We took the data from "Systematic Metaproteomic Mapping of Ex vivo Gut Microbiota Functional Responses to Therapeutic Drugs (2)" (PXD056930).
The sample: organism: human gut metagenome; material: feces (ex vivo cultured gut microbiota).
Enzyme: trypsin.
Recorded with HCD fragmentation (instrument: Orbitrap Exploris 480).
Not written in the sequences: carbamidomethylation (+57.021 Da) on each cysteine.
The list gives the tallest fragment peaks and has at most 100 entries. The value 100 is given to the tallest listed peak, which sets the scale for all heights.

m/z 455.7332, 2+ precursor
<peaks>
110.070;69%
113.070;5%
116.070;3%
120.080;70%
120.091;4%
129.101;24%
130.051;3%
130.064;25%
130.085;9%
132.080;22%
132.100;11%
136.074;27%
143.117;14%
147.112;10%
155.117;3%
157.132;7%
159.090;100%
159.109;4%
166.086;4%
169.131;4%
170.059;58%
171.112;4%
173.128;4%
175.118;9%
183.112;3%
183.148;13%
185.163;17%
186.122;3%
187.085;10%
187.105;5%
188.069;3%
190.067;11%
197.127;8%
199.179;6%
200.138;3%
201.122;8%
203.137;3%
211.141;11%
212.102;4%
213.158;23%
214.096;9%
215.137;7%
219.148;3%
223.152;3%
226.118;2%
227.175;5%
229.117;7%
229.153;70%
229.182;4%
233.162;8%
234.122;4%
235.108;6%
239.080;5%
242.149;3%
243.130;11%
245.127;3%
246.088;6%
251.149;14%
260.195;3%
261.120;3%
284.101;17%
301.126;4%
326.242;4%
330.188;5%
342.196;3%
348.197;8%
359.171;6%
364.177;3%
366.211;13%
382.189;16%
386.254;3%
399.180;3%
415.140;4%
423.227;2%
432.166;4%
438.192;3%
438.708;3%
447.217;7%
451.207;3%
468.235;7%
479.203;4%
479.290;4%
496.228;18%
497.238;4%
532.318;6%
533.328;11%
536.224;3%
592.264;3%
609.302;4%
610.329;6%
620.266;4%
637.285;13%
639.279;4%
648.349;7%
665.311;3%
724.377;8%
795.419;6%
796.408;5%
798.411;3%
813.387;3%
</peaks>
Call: WNMLHPL - 99%
Molecular formula: C43H63N11O9S; Specificity: one end was not made by the enzyme
Assigned peaks: imm(H) (110.070), y1 (132.100), imm(W) (159.090), y2-H2O (211.141), y2 (229.153), b2-NH3 (284.101), b2 (301.126), y3-H2O (348.197), int NML (359.171), y3 (366.211), int MLH (382.189), b3-NH3 (415.140), b3 (432.166), parent-NH3^2 (447.217), y4 (479.290), int NMLH (496.228), y5 (610.329), y6 (724.377)